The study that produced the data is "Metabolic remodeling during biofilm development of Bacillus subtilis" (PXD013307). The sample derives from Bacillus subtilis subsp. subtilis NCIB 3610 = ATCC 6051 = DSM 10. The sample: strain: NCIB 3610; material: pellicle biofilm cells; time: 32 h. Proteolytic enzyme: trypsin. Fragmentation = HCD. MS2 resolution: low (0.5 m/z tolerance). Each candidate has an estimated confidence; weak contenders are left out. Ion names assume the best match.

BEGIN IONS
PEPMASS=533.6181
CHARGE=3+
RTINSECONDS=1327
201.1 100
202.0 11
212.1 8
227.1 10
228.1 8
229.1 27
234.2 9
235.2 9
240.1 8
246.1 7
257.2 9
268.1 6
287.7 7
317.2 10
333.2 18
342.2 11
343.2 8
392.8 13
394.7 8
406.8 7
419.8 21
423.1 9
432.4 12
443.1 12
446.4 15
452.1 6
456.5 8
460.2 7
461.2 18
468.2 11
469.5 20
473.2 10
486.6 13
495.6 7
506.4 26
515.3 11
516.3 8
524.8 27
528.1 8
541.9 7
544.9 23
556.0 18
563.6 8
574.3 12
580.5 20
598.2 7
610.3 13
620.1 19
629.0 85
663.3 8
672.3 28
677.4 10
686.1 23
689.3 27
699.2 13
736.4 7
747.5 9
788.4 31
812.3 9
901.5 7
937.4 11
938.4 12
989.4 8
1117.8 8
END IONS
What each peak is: 246.1 is y2 +VK | 317.2 is y3 +A | 473.2 is y5 +GV | 747.5 is y7 +HH | 544.9 is y10^2+ +VQN | 580.5 is y11^2+ +A | 629.0 is y12^2+ +P | 419.8 is y12^3+ | 686.1 is y13^2+ +N | 229.1 is b2 +DL | 677.4 is b13^2+ | 201.1 is a2 | 610.3 is y6 or b6 | 989.4 is b9 or y9
ID: DLNPAVQNHHGVAVK (50%) / DINPAVQNHHGVAVK (50%)
Observed mass: 1597.832 Da